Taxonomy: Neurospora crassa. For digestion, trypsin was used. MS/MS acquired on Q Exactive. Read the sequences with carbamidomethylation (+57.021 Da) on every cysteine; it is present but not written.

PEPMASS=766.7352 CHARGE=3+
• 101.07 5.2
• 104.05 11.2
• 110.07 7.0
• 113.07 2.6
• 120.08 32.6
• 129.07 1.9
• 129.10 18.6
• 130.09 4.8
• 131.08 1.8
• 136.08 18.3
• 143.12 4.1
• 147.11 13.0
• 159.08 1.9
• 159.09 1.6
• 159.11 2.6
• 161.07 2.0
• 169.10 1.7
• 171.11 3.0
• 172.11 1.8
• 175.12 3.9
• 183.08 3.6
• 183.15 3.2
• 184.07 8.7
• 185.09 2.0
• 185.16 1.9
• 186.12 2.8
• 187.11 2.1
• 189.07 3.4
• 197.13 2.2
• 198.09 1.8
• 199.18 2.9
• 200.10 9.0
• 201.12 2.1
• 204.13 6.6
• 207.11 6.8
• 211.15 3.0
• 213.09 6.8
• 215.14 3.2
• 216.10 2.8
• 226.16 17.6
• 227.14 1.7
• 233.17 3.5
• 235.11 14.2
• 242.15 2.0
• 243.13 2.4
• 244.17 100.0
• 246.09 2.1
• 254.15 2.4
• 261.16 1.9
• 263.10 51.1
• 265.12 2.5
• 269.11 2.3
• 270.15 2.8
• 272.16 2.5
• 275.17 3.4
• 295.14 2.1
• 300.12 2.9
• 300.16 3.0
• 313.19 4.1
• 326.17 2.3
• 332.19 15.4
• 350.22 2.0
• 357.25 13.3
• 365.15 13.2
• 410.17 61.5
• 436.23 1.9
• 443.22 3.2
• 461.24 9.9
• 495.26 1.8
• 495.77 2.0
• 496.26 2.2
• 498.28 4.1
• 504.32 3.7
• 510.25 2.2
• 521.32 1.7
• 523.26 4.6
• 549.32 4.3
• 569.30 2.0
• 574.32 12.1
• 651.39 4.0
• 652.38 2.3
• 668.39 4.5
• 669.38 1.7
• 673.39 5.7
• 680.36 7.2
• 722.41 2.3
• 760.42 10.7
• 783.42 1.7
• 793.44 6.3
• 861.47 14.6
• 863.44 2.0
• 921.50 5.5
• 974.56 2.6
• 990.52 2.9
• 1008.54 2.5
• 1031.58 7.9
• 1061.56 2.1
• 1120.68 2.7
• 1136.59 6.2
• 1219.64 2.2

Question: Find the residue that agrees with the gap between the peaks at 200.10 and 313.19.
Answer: It works out to 113.09, which fits leucine or isoleucine (L/I) (residue mass 113.08).

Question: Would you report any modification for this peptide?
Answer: Modifications to report: none.

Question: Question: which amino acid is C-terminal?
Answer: That is lysine (K).

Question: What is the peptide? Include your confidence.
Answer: AQLVHMLQSAGMGLTSVLEGAGK 99%

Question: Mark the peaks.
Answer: immonium Q at 101.07 | immonium M at 104.05 | immonium H at 110.07 | y1-H2O at 129.10 | y1-NH3 at 130.09 | y1 at 147.11 | b2-NH3 at 183.08 | y2-H2O at 186.12 | y2-NH3 at 187.11 | SAG-H2O internal at 198.09 | b2 at 200.10 | y2 at 204.13 | SAG internal at 216.10 | GMG internal at 246.09 | GLT-H2O internal at 254.15 | GLT internal at 272.16 | y3 at 275.17 | LEG internal at 300.16 | b3 at 313.19 | y4 at 332.19 | LVH internal at 350.22 | y5-H2O at 443.22 | y5 at 461.24 | b9-H2O^2 at 495.77 | b9-NH3^2 at 496.26 | HMLQ internal at 510.25 | a5 at 521.32 | b5 at 549.32 | y6 at 574.32 | y7 at 673.39 | b6 at 680.36 | y8 at 760.42 | b7 at 793.44 | y9 at 861.47 | b8 at 921.50 | y10 at 974.56 | b9-H2O at 990.52 | b9 at 1008.54 | y11 at 1031.58 | b10-H2O at 1061.56 | b11 at 1136.59 | y13 at 1219.64

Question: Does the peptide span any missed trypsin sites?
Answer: It has none.

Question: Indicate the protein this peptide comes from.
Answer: Large ribosomal subunit protein uL10m (mrpl11, Q7RZ62), residues 294 to 316.

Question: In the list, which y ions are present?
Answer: y1, y2, y3, y4, y5, y6, y7, y8, y9, y10, y11 and y13.

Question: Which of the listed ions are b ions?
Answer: b2, b3, b5, b6, b7, b8, b9 and b11.